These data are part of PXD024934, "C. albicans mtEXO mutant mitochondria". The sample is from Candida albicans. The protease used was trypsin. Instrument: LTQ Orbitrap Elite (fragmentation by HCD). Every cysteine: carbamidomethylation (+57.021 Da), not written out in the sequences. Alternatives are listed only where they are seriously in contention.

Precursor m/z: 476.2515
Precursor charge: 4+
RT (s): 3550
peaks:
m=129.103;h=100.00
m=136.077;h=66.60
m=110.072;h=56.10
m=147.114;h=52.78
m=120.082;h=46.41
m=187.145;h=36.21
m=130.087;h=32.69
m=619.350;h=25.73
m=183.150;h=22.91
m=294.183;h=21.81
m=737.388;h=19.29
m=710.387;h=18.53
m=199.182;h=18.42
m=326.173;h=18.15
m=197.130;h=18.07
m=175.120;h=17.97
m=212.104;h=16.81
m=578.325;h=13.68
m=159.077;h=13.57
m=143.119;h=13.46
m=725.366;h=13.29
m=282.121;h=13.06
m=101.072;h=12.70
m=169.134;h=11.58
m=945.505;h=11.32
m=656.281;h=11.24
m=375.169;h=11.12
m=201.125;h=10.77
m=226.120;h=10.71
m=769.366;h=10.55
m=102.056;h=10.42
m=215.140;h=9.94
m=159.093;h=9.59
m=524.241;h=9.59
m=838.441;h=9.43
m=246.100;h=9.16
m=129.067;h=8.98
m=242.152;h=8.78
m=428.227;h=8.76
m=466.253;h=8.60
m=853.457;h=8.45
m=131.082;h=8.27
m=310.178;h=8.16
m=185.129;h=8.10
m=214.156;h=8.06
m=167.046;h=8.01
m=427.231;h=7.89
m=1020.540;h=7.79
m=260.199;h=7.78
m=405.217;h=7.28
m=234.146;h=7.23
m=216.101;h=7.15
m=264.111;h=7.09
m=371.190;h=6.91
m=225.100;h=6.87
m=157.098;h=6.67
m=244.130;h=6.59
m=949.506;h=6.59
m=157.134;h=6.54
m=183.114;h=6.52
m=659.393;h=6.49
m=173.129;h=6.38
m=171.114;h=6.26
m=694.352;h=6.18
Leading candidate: LGSHPNYLASDKPVEFK
Assignment confidence: strong, 90%
Not ruled out: none
Modified residues: none
Formula: C87H132N22O26
Theoretical neutral mass: 1900.9683 Da
Precursor mass error: +4.5 ppm
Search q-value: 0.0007
Protein match: Peroxisomal catalase (CAT1, O13289)
Organism: Candida albicans
Precursor neutral mass: 1900.977 Da
Stretches of unproven order: L1-G2, S3-Y7, S10-K12, P13-E15
Assigned peaks: imm(E) (102.056); imm(H) (110.072); imm(F) (120.082); y1-18 (129.103); y1-17 (130.087); imm(Y) (136.077); a2 (143.119); y1 (147.114); b2 (171.114); int(GSH-18) (264.111); int(GSH) (282.121); y2 (294.183); y5^2 (310.178); int(PVE) (326.173); int(PNY) (375.169); y3-18 (405.217); y8-18^2 (466.253); y5 (619.350); b7 (769.366); y8 (949.506); y9 (1020.540)